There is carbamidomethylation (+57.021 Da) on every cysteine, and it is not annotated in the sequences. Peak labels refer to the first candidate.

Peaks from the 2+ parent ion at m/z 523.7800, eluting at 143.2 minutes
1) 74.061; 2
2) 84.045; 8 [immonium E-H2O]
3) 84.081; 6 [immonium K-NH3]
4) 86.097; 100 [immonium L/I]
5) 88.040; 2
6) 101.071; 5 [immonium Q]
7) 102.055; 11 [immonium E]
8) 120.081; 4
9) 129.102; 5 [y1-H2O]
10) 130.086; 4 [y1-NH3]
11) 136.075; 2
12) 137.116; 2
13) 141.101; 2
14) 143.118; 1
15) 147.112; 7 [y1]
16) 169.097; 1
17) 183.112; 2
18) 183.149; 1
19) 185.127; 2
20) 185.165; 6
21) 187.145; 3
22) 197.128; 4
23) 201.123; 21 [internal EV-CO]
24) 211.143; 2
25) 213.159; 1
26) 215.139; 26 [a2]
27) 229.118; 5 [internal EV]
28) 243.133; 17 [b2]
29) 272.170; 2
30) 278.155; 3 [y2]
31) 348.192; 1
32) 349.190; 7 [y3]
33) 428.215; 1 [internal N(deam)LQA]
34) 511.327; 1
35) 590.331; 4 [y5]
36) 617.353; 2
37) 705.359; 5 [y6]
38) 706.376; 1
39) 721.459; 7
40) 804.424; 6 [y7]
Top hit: LEVN(deam)LQAMK
Assignment confidence: 95%
Not ruled out: n/a
Modified residues: deamidation on N4 | Molecular formula: C45H79N11O15S | Calculated monoisotopic mass: 1045.5478 Da | Matched intensity: 82% | Backbone bonds with an ion: 6 of 8 | Protein: Myosin-9 (MYH9, P35579) | Position in protein: 1558-1566 | Protein's organism: Homo sapiens | Order not fixed by the main ion series: L1-E2, L5-Q6

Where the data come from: The sample was taken from Homo sapiens. Sample details: material: ectopic endometriotic stromal cells; method: SILAC spike-in standard, Q Exactive LC-MS/MS. For digestion, trypsin was used. Fragmentation was carried out by HCD.